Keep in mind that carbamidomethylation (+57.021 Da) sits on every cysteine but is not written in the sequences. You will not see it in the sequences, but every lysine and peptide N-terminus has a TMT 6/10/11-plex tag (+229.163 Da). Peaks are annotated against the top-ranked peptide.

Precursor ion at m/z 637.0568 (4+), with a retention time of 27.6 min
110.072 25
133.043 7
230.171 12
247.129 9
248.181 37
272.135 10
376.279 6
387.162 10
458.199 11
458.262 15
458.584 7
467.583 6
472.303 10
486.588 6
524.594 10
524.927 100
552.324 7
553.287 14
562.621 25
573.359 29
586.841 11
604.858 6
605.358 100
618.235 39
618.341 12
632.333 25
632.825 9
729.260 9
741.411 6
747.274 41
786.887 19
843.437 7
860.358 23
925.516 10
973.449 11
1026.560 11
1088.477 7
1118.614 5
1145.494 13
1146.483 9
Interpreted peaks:
Imm-H 110.07
Imm-C(cam) 133.04
cleaved tag 230.17
y2 272.14
y3 387.16
y4 458.20
b7+++ 467.58
b4++ 472.30
b8+++ 486.59
b9+++ 524.93
b5++ 552.32
b10+++ 562.62
y5 618.24
b6++ 632.33
y6-H2O 729.26
y6 747.27
b9++ 786.89
b10++ 843.44
y7 860.36
y8 973.45
y9 1088.48
y10 1145.49
Best match: INKECCHGDLLECADD(-h2o)R
Chance of being right: 75%
Also possible: INKECCHGDLLECAD(-h2o)DR [10%]
Same sequence; the site is what is uncertain.
From protein: Albumin (Alb, P02770)
Position in protein: 265-281
Protein's organism: Rattus norvegicus

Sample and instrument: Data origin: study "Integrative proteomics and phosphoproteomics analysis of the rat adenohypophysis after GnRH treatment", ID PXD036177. The sample under study is from Rattus norvegicus. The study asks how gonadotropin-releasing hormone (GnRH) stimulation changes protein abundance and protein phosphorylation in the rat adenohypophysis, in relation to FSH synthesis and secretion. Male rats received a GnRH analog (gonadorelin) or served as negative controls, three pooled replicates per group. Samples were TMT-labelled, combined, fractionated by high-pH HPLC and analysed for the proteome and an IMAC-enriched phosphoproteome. Recorded for this sample: material: adenohypophysis; multiplexed conditions: negative control and GnRH (gonadorelin) treated. Digested with trypsin. Instrument = Q Exactive HF; fragmentation = HCD.